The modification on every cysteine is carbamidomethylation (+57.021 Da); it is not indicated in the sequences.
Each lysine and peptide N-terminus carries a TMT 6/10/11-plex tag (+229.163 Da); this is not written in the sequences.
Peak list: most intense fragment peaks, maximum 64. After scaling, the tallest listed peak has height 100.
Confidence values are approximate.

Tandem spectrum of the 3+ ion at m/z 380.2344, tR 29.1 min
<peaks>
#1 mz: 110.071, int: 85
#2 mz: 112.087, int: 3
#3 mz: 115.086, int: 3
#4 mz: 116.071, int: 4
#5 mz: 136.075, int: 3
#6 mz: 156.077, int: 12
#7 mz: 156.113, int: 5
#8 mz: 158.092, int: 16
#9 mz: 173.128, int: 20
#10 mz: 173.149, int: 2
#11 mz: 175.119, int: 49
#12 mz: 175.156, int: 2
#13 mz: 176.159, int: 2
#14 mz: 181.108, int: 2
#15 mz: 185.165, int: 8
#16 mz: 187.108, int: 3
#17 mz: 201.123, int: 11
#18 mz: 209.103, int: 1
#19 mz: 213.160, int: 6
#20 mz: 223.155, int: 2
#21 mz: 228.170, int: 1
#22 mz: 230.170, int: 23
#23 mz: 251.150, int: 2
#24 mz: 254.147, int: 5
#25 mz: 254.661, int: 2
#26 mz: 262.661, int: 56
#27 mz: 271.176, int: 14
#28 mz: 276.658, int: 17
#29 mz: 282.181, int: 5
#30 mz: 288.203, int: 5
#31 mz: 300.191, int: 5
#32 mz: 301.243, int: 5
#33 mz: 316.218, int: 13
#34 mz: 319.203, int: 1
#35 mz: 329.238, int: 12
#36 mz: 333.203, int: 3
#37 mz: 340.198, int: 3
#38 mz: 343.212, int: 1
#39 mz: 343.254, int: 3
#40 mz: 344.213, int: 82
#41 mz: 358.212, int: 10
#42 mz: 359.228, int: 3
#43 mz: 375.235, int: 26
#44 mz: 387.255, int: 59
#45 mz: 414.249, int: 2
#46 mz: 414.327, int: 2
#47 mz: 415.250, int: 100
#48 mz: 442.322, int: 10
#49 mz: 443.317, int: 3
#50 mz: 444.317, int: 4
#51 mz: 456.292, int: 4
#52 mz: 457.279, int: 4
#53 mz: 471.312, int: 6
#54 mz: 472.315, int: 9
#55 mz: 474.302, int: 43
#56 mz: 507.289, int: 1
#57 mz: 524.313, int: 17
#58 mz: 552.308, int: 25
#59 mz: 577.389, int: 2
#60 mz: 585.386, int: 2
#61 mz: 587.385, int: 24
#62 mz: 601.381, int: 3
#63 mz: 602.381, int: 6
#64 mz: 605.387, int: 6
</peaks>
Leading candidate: NAHLVSLR - confident
PTMs: only the fixed ones
Molecular formula: C47[13C]4H88N15[15N]O13
Theoretical neutral mass: 1137.6821 Da
Explained intensity: 79%
Backbone bonds with an ion: 7 of 7
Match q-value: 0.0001
Measured neutral mass: 1137.681 Da
Fragment ions: 110.07 H immonium; 112.09 R-17 immonium; 158.09 y1-17; 173.13 int. SL-28; 175.12 y1; 181.11 int. AH-28; 185.17 int. LV-28; 187.11 int. VS; 201.12 int. SL; 209.10 int. AH; 213.16 int. LV; 223.16 int. HL-28; 230.17 tag ion; 251.15 int. HL; 271.18 y2-17; 276.66 b3^2; 282.18 int. LVS-18; 288.20 y2; 300.19 int. LVS; 316.22 a1; 333.20 b4^2; 344.21 b1; 358.21 y3-17; 375.24 y3; 387.26 a2; 415.25 b2; 456.29 y4-18; 457.28 y4-17; 474.30 y4; 524.31 a3; 552.31 b3; 587.39 y5

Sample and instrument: Species in the dataset: Homo sapiens and Mus musculus. Sample details: method: TMT isobaric labelling, high pH reversed-phase fractionation, nanoLC-MS/MS DDA; fraction: fraction 11. Proteolytic enzyme: trypsin. The spectra were recorded with HCD fragmentation.